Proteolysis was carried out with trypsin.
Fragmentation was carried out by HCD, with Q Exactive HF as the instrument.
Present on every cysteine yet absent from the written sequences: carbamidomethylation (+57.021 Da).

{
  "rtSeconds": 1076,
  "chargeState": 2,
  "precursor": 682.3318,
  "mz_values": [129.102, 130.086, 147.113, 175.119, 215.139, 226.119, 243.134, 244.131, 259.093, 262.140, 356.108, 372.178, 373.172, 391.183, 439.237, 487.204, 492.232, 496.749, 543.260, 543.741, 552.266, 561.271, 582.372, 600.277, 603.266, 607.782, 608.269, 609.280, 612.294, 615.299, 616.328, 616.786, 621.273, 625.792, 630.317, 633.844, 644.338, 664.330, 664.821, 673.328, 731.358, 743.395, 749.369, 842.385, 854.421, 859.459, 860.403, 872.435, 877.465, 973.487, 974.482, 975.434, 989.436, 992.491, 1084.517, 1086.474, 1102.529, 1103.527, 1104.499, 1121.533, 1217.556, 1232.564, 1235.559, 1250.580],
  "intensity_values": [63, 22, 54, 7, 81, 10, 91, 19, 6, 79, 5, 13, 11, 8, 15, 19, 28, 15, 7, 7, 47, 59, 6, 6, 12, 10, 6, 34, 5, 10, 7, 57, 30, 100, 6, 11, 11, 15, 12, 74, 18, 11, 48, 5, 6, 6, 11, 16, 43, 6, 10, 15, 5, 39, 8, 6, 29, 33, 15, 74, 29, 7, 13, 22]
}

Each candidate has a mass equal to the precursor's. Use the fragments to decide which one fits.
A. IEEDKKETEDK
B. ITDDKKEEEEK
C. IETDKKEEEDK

Choose A, IEEDKKETEDK. Compare the matched b and y ions: 24 for A, 6 for B and 12 for C.

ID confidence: 0.99
Fragment ions: [(129.102, "y1-H2O"), (130.086, "y1-NH3"), (147.113, "y1"), (215.139, "a2"), (243.134, "b2"), (244.131, "y2-H2O"), (259.093, "int. EE"), (262.140, "y2"), (372.178, "b3"), (373.172, "y3-H2O"), (391.183, "y3"), (439.237, "y7^2+"), (487.204, "b4"), (492.232, "y4"), (496.749, "y8^2+"), (543.260, "b9-NH3^2+"), (552.266, "y9-H2O^2+"), (561.271, "y9^2+"), (600.277, "b10-H2O^2+"), (603.266, "y5-H2O"), (609.280, "b10^2+"), (615.299, "b5"), (616.786, "y10-H2O^2+"), (621.273, "y5"), (625.792, "y10^2+"), (673.328, "precursor-H2O^2+"), (731.358, "y6-H2O"), (743.395, "b6"), (749.369, "y6"), (854.421, "b7-H2O"), (859.459, "y7-H2O"), (872.435, "b7"), (877.465, "y7"), (973.487, "b8"), (974.482, "y8-H2O"), (992.491, "y8"), (1084.517, "b9-H2O"), (1102.529, "b9"), (1103.527, "y9-H2O"), (1104.499, "y9-NH3"), (1121.533, "y9"), (1217.556, "b10"), (1232.564, "y10-H2O"), (1250.580, "y10")]